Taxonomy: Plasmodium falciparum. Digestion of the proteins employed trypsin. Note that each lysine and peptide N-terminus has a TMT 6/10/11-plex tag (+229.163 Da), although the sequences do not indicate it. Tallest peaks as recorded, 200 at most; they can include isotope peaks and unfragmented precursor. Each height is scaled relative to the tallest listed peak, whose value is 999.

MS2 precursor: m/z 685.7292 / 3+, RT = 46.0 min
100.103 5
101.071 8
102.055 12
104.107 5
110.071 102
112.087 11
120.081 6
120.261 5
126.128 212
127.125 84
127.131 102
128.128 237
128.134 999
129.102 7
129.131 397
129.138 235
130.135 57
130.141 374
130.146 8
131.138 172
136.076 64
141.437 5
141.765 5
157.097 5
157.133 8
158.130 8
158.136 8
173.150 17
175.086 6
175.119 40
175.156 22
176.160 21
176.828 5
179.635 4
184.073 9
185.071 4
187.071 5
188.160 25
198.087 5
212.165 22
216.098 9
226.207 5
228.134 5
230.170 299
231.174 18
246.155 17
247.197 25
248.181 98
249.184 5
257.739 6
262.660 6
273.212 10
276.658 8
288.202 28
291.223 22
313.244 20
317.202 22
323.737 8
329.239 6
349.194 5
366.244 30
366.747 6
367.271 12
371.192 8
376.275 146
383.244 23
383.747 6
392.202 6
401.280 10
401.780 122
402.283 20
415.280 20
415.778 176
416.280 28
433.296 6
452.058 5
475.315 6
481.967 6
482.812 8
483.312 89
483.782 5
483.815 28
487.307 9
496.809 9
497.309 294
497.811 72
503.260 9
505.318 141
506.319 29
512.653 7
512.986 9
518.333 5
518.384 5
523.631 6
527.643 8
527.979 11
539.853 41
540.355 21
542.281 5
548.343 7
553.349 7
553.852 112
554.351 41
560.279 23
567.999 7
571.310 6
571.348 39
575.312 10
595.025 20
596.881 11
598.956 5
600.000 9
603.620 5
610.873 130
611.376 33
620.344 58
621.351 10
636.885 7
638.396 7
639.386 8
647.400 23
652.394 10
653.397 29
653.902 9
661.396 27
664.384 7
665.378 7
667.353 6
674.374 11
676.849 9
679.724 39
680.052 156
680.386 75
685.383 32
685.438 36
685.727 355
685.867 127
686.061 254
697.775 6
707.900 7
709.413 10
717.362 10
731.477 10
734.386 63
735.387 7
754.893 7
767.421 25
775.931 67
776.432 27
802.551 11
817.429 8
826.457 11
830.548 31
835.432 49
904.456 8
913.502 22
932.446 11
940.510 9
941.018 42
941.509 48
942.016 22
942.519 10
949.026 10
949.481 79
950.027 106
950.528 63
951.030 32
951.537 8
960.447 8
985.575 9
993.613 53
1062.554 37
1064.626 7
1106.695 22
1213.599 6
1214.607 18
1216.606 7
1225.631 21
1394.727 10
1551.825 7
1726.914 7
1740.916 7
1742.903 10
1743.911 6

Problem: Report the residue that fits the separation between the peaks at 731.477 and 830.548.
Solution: Delta = 99.071; match: valine (V) (residue mass 99.068).

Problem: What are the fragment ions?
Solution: {"376.275": "y1+", "505.318": "y2+", "620.344": "y3+", "734.386": "y4+", "835.432": "y5+", "949.481": "y6+", "1062.554": "y7+", "1225.631": "y8+", "317.202": "b1+", "731.477": "b3+", "366.244": "b3++", "830.548": "b4+", "415.778": "b4++", "993.613": "b5+", "497.309": "b5++", "1106.695": "b6+", "553.852": "b6++", "610.873": "b7++", "661.396": "b8++", "775.931": "b10++", "487.307": "y2-H2O+", "717.362": "y4-NH3+", "817.429": "y5-H2O+", "932.446": "y6-NH3+", "652.394": "b8-H2O++", "709.413": "b9-H2O++", "767.421": "b10-NH3++", "802.551": "a4+", "679.724": "precursor-H2O+++", "680.052": "precursor-NH3+++", "685.727": "precursor+++", "129.102": "int GV-CO", "157.097": "int GV", "198.087": "int NT-H2O", "216.098": "int NT", "228.134": "int IN", "102.055": "imm(E)", "136.076": "imm(Y)", "230.170": "tag ion", "126.128": "reporter ion", "127.125": "reporter ion", "127.131": "reporter ion", "128.128": "reporter ion", "128.134": "reporter ion", "129.131": "reporter ion", "129.138": "reporter ion", "130.135": "reporter ion", "130.141": "reporter ion", "130.146": "reporter ion", "131.138": "reporter ion", "231.174": "tag ion isotope", "366.747": "b3++ isotope", "416.280": "b4++ isotope", "497.811": "b5++ isotope", "506.319": "y2+ isotope", "554.351": "b6++ isotope", "611.376": "b7++ isotope", "621.351": "y3+ isotope", "680.386": "precursor-NH3+++ isotope", "686.061": "precursor+++ isotope", "735.387": "y4+ isotope", "776.432": "b10++ isotope"}

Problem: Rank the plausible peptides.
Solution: SKGVYINTNDEK [99%]

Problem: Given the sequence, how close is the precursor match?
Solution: The m/z calculates to 685.7278, so the error is +2.0 ppm.

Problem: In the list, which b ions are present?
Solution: b1, b3, b4, b5, b6, b7, b8 and b10.

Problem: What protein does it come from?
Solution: PRE-binding protein (PF3D7_1011800, Q8IJS7), residues 1006 to 1017.